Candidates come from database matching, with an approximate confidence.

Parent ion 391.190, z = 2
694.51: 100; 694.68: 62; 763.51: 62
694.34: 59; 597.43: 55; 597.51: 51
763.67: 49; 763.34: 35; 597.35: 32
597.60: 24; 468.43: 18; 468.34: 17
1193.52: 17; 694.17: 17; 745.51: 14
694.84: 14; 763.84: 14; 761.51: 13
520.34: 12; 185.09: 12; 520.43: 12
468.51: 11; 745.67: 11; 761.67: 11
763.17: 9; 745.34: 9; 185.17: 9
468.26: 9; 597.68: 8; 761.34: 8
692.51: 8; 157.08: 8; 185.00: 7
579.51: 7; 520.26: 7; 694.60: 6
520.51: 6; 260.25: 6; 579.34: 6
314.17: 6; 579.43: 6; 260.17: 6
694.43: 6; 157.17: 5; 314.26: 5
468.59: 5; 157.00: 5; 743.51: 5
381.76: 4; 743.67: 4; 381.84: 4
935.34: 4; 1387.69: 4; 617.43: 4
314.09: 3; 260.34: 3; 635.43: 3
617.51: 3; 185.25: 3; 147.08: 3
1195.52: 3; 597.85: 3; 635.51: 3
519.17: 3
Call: no reliable match

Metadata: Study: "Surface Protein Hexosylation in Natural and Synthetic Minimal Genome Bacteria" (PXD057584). The study's record names Mycoplasmoides genitalium G37 and Mycoplasma mycoides subsp. capri str. GM12. Sample details: strain: JCVI-Syn3A; material: membrane-enriched cell fraction; genotype: synthetic minimal genome; medium: SP4 medium with 3 mg/mL maltose; time: stationary phase; extract: trypsin/Lys-C digest, C18 cleanup. Proteins were subjected to digestion with trypsin. The data come from LTQ Orbitrap Velos Pro. The fragment scans are low resolution (about ±0.5 m/z).